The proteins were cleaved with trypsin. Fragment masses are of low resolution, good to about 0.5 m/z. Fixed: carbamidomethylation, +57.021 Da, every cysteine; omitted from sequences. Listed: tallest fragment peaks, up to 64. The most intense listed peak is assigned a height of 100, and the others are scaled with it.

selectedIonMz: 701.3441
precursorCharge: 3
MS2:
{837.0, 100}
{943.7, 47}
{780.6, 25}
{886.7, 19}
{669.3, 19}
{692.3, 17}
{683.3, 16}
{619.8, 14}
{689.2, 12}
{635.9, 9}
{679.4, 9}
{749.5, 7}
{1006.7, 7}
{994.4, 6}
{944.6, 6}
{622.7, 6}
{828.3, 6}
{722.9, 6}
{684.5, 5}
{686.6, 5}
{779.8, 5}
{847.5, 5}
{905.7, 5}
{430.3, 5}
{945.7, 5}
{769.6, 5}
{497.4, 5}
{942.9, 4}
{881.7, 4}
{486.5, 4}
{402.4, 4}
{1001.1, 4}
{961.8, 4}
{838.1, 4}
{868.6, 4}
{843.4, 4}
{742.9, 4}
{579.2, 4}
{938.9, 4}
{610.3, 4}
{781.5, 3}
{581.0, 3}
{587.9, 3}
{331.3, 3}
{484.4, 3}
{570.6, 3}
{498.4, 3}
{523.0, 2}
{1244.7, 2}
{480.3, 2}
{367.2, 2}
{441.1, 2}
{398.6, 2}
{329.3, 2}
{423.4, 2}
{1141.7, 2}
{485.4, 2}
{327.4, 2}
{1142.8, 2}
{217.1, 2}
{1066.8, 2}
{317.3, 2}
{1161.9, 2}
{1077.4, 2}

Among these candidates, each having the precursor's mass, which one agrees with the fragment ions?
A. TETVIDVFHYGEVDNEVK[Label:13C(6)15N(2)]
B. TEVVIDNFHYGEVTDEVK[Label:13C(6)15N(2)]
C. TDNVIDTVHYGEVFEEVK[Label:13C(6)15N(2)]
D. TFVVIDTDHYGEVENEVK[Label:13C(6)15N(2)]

The peptide is TDNVIDTVHYGEVFEEVK[Label:13C(6)15N(2)] (C).

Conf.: very high, 99%
Annotation: {"b3": 331.3, "b4": 430.3, "y10²⁺": 622.7, "y13²⁺": 780.6, "y14²⁺": 837.0, "y15²⁺": 886.7, "y16²⁺": 943.7, "y17²⁺": 1001.1, "y10": 1244.7}